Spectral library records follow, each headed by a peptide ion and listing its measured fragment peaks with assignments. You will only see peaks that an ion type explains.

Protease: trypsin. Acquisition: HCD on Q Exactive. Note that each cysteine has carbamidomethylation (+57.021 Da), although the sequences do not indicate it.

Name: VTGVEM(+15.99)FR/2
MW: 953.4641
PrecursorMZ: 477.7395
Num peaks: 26
72.082 100 imm V
74.061 13 imm T
84.045 7 imm E-H2O
102.056 2 imm E
120.081 2 imm F
129.102 16 GV-CO internal
157.097 4 GV internal
159.076 8 TG internal
173.128 56 a2
175.119 10 y1
183.113 4 b2-H2O
201.123 36 b2
240.134 11 b3-H2O
258.145 6 b3
349.172 4 y5(2+)
405.224 2 y3-CH4SO
428.205 9 y7(2+)
469.222 9 y3
534.266 9 y4-CH4SO
598.264 26 y4
633.334 2 y5-CH4SO
690.357 46 y6-CH4SO
697.330 8 y5
754.356 48 y6
791.401 9 y7-CH4SO
855.401 15 y7
Confidence: 99%